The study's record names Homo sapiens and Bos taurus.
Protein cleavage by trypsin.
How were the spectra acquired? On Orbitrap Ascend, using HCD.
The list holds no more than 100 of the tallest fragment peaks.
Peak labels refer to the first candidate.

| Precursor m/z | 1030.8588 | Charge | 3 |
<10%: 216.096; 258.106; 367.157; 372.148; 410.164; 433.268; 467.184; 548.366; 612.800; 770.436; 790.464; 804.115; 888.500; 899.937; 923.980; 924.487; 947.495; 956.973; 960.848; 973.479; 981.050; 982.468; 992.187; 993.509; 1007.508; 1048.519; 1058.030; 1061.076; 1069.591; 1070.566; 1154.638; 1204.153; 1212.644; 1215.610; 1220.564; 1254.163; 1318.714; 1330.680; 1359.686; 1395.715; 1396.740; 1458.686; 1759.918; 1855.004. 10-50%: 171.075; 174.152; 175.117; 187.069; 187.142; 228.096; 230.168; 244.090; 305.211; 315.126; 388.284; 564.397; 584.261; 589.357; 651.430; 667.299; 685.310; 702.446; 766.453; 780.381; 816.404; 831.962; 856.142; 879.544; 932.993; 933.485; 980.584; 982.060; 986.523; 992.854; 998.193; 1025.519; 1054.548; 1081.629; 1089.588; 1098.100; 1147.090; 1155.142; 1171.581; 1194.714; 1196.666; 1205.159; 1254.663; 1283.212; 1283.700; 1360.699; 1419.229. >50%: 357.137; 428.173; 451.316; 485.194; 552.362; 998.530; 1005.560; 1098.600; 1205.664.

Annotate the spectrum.
451.32 -> y1, 552.36 -> y2, 651.43 -> y3, 766.45 -> y4, 879.54 -> y5, 980.58 -> y6, 1081.63 -> y7, 1194.71 -> y8, 1054.55 -> y15^2, 1147.09 -> y17^2, 171.08 -> b2, 228.10 -> b3, 357.14 -> b4, 428.17 -> b5, 485.19 -> b6, 584.26 -> b7, 685.31 -> b8, 1220.56 -> b23^2, 831.96 -> y12-98^2, 888.50 -> y13-98^2, 1005.56 -> y15-98^2, 1069.59 -> y16-98^2, 1098.10 -> y17-98^2, 1154.64 -> y18-98^2, 1205.16 -> y19-98^2, 1283.21 -> y21-98^2, 1318.71 -> y22-98^2, 410.16 -> b5-18, 467.18 -> b6-18, 667.30 -> b8-18, 780.38 -> b9-18, 899.94 -> b18-98^2, 1171.58 -> b23-98^2, 998.19 -> parent-98^3, 187.07 -> int GE, 216.10 -> int QD-28, 244.09 -> int QD, 258.11 -> int GEA, 315.13 -> int GGEA, 305.21 -> cleaved tag, 1098.60 -> y17-98^2 M+1, 1155.14 -> y18-98^2 M+1, 1205.66 -> y19-98^2 M+1

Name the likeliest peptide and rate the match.
[Acetyl]-AGGEAGVTLGQPHLS[Phospho]RQDLTTLDVTK[TMTpro] [99%]

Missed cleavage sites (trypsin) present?
1; cleavage was missed after R16.